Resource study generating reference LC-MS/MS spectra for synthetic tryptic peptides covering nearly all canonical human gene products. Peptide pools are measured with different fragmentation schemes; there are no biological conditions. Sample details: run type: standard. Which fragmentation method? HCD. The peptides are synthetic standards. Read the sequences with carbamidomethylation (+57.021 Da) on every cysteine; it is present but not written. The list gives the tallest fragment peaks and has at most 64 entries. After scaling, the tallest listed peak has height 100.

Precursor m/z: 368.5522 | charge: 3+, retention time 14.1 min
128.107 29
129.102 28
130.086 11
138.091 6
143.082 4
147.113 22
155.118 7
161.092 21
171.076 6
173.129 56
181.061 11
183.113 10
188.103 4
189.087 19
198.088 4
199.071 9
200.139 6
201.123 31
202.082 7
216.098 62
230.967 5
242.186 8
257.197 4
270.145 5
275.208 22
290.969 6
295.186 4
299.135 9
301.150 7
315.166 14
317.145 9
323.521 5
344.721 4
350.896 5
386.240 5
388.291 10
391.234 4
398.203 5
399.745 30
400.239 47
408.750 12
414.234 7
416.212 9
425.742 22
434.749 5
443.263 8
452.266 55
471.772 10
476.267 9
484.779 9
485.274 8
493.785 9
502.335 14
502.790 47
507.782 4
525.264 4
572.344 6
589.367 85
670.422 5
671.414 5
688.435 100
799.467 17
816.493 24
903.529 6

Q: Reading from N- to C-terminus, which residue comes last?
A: Lysine (K)

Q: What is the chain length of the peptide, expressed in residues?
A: Peptide length = 10 residues.

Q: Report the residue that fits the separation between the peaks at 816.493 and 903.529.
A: They sit 87.036 apart, and that matches serine (S) (residue mass 87.032).

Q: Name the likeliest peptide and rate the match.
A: {"VTSQVSNLKK": "firm, 99%"}

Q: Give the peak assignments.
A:
m/z 129.102: y1-H2O+
m/z 130.086: y1-NH3+
m/z 147.113: y1+
m/z 161.092: int TS-CO
m/z 171.076: int TS-H2O
m/z 173.129: a2+
m/z 183.113: b2-H2O+
m/z 188.103: int SQ-CO
m/z 189.087: int TS
m/z 198.088: int SQ-H2O
m/z 201.123: b2+
m/z 202.082: int SN
m/z 216.098: int SQ
m/z 242.186: int LK
m/z 257.197: y2-H2O+
m/z 270.145: b3-H2O+
m/z 275.208: y2+
m/z 295.186: y5++
m/z 299.135: int TSQ-H2O
m/z 301.150: int VSN
m/z 315.166: int SQV
m/z 317.145: int TSQ
m/z 344.721: y6++
m/z 388.291: y3+
m/z 398.203: b4-H2O+
m/z 399.745: y7-H2O++
m/z 400.239: y7-NH3++
m/z 408.750: y7++
m/z 414.234: int VSNL
m/z 416.212: b4+
m/z 443.263: y8-H2O++
m/z 452.266: y8++
m/z 493.785: y9-H2O++
m/z 502.335: y4+
m/z 502.790: y9++
m/z 572.344: y5-NH3+
m/z 589.367: y5+
m/z 670.422: y6-H2O+
m/z 671.414: y6-NH3+
m/z 688.435: y6+
m/z 799.467: y7-NH3+
m/z 816.493: y7+
m/z 903.529: y8+

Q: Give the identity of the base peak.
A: The peak at m/z 688.435 is assigned to y6+, which represents the last 6 residues (VSNLKK), charge 1+.

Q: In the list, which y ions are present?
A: y1, y2, y3, y4, y5, y6, y7, y8 and y9.

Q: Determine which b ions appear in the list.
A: b2 and b4.

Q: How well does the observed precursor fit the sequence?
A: The m/z calculates to 368.5522, so the error is +0.1 ppm.